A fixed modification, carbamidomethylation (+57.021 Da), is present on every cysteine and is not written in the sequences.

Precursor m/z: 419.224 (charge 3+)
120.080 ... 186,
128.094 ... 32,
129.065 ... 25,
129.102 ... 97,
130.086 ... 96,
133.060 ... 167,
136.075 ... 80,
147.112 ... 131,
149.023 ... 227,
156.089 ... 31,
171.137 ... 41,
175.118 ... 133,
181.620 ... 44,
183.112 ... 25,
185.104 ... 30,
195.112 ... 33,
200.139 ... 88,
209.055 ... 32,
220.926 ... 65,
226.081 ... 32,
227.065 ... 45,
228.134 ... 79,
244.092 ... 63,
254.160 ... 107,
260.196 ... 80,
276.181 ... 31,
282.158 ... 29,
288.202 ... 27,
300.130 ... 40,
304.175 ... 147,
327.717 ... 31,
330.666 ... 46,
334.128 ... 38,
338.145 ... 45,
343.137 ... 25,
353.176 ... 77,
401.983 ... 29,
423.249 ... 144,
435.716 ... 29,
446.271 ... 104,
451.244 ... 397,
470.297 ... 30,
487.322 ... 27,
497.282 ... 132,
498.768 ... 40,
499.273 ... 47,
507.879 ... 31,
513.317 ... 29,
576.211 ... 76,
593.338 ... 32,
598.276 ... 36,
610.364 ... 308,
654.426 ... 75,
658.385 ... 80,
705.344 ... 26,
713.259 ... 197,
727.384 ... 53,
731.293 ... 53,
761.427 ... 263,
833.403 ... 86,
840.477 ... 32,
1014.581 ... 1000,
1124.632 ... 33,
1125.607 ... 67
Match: RFFM[Oxidation]GNQVLK
Posterior probability: 0.99
Close rivals: none
PTMs: oxidation on M4; Elemental formula: C57H90N16O14S; Calculated mass: 1254.6543 Da; Backbone bonds with an ion: 6 of 9; Source protein: X-ray repair cross-complementing protein 5 (XRCC5, P13010); Position in protein: 354-363; Species: Homo sapiens; Measured neutral mass: 1254.650 Da
Ion assignments: 120.08 (Imm-F), 129.10 (y1-H2O), 130.09 (y1-NH3), 147.11 (y1), 260.20 (y2), 276.18 (a2), 300.13 (int GNQ), 304.18 (b2), 423.25 (a3), 451.24 (b3), 470.30 (y4-NH3), 487.32 (y4), 598.28 (b4), 658.39 (y6), 705.34 (b6-CH4SO), 833.40 (b7-CH4SO)

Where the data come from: The biological source of the sample is Homo sapiens. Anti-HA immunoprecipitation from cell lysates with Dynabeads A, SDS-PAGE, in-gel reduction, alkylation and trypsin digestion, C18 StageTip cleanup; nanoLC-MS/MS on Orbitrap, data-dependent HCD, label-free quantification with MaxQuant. The sample: strain: HTR-8/SVneo; material: cell lysate; treatment: anti-HA immunoprecipitation; extract: anti-HA immunoprecipitate, in-gel tryptic digest. Digestion was done with trypsin. Measurements were performed with Orbitrap Eclipse as the instrument. Charge deconvolution was applied to those fragments whose charge was readable.